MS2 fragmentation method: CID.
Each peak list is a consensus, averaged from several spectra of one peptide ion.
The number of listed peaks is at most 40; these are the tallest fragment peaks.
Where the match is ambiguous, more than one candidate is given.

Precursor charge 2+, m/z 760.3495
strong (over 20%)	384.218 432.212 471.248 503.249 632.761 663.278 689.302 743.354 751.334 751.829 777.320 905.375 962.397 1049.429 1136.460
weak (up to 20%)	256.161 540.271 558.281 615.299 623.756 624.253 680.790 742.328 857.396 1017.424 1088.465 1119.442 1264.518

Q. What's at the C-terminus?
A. Arginine, symbol R.

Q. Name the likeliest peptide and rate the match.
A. AALQSSGQNC(+57.02)AGAER
Conf.: firm

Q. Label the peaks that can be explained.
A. 256.161 b3, 384.218 b4, 432.212 y4, 471.248 b5, 503.249 y5, 540.271 b6-18, 558.281 b6, 615.299 b7, 623.756 y12-18^2, 624.253 y12-17^2, 632.761 y12^2, 663.278 y6, 680.790 y13-17^2, 689.302 y13^2, 743.354 b8, 751.334 p-18^2, 751.829 p-17^2, 777.320 y7, 857.396 b9, 905.375 y8, 962.397 y9, 1017.424 b10, 1049.429 y10, 1088.465 b11, 1119.442 y11-17, 1136.460 y11, 1264.518 y12